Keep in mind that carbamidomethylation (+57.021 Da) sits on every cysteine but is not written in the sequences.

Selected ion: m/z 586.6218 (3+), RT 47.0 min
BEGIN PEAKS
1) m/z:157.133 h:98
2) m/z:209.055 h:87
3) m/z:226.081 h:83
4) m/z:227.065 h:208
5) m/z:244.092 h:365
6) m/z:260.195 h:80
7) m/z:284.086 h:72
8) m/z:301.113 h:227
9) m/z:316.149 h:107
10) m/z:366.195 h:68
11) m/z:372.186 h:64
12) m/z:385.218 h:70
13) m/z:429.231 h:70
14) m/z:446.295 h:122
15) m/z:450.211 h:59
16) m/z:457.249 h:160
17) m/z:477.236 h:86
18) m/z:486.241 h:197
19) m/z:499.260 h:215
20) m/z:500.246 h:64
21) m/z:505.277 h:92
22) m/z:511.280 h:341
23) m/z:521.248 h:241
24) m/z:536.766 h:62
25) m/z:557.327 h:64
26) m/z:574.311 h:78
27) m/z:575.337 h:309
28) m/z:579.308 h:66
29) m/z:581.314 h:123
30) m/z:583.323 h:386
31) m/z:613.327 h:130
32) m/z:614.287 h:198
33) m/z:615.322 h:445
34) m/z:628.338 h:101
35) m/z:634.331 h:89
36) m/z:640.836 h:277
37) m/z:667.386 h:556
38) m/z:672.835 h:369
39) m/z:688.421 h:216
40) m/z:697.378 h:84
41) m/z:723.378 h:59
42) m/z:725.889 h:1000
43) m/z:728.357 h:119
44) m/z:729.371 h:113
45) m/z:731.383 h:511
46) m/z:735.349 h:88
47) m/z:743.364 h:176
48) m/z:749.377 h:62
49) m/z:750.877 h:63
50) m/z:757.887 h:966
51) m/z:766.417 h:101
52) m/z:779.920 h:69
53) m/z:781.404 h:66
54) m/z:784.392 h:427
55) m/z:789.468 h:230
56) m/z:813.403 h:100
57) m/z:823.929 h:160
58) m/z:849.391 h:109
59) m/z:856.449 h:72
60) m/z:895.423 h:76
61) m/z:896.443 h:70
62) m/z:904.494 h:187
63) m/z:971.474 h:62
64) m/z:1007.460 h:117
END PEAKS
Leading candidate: DQGIDLRNDPLAM(+15.99)QR - 0.99
PTMs: oxidation on M13; Molecular formula: C71H120N24O26S; Share of listed intensity explained: 58%; Cleavages seen: 8 of 14; Neutral mass: 1756.844 Da; Order not shown by the fragments: D1-Q2, L6-D9, M13-R15
Annotation:
ion	m/z
y13-CH4SO 2+	725.889
y13 2+	757.887
y6-CH4SO	667.386
y6	731.383
y10 2+	615.322
y10-CH4SO 2+	583.323
y11 2+	672.835
b2	244.092
y11-CH4SO 2+	640.836
y4	521.248
b3	301.113
internal-DLRN	499.260
b2-NH3	227.065
y4-CH4SO	457.249
y12 2+	729.371
y14-NH3 2+	813.403
y5	634.331
y12-CH4SO 2+	697.378
b2-H2O	226.081
b8-NH3	895.423
b3-NH3	284.086
internal-DLR	385.218
y6 2+	366.195
y13-NH3 2+	749.377
y3	450.211

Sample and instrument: The enzyme used for digestion was trypsin. Instrument: Orbitrap Fusion Lumos; fragmentation: HCD.